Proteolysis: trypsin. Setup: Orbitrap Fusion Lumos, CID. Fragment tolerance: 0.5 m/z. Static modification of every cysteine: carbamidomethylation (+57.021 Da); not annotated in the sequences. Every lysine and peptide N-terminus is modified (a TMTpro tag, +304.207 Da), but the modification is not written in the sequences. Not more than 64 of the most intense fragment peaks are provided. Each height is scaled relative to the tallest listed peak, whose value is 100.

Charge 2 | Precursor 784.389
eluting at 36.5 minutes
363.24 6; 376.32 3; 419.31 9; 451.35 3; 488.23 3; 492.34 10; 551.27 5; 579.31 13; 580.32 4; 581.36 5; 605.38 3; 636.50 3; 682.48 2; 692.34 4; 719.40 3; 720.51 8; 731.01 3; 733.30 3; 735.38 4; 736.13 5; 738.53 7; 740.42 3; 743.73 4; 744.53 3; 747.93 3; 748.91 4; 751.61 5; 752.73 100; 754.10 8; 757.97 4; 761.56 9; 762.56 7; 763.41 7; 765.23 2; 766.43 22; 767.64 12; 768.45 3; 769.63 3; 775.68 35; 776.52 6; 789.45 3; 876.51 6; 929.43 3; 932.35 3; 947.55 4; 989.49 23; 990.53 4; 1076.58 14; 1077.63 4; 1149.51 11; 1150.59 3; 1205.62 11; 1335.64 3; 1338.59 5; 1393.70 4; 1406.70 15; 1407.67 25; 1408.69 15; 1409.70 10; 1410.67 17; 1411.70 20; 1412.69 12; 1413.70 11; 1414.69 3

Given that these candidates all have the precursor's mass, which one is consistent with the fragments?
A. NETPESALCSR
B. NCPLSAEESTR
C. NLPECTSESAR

Candidate B. b and y ions matched: 3 for A, 13 for B and 4 for C.

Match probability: 99%
Identified fragments: y3 at 363.24, b1 at 419.31, y4 at 492.34, a2 at 551.27, b2 at 579.31, b2 13C at 580.32, y6 at 692.34, a4 at 761.56, p-H2O++ at 775.68, b4 at 789.45, b5 at 876.51, b6-H2O at 929.43, b6 at 947.55, y9 at 989.49, y9 13C at 990.53, b7 at 1076.58, b7 13C at 1077.63, y10 at 1149.51, y10 13C at 1150.59, b8 at 1205.62, b10 at 1393.70